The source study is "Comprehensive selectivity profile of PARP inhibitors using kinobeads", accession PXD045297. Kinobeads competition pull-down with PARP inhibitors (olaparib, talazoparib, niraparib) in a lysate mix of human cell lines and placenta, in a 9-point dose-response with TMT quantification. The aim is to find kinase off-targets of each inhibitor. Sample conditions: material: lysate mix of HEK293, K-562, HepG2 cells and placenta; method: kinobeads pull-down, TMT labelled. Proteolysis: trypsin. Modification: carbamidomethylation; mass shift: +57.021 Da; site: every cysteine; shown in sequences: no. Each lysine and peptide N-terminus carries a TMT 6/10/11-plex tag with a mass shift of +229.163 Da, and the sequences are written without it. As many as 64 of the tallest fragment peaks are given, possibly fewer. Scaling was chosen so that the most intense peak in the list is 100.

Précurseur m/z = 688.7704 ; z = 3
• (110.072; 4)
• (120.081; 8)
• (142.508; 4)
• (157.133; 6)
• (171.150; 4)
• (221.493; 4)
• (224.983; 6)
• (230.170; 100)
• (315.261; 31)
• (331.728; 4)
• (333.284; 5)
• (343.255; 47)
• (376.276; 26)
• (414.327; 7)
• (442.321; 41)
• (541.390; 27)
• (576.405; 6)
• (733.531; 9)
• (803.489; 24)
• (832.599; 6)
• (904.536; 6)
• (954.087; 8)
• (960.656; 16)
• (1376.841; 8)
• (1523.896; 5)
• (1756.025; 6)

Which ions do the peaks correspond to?
376.276: y1; 733.531: y2; 832.599: y3; 960.656: y4; 1376.841: y8; 1523.896: y9; 343.255: b1; 442.321: b2; 541.390: b3; 803.489: b5; 904.536: b6; 315.261: a1; 414.327: a2; 120.081: Imm-F; 230.170: intact tag

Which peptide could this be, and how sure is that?
LVVFDTSLQVKK (prob. 99%)

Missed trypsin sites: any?
1 found, after K11.